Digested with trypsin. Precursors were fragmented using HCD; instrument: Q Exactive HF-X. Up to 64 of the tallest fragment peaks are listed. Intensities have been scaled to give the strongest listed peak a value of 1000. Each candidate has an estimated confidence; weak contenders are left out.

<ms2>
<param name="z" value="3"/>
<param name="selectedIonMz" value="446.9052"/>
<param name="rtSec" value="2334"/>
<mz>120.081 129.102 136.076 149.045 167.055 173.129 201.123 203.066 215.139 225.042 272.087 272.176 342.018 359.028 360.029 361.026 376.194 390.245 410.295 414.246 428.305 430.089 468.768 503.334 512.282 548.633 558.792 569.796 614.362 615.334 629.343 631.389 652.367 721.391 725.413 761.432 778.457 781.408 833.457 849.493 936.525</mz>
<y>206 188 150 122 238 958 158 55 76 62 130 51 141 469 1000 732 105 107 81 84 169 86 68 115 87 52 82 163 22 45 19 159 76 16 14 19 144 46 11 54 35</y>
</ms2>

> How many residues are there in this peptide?
Length: 12 residues.

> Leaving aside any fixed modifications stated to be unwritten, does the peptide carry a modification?
No.

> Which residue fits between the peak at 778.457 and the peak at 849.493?
A gap of 71.036 fits alanine (A), residue mass 71.037.

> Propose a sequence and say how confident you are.
1) SLDSSAFQISRK (firm)

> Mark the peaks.
120.081  immonium F
129.102  y1-H2O
173.129  a2
201.123  b2
390.245  y3
468.768  y8^2
503.334  y4
512.282  y9^2
569.796  y10^2
614.362  y5-NH3
631.389  y5
761.432  y6-NH3
778.457  y6
849.493  y7
936.525  y8

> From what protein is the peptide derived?
MORC family CW-type zinc finger protein 4 (Morc4, Q8BMD7), residues 547 to 558.

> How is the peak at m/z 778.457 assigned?
The annotation at m/z 778.457 is y6, which stands for the last 6 residues (FQISRK), charge 1+.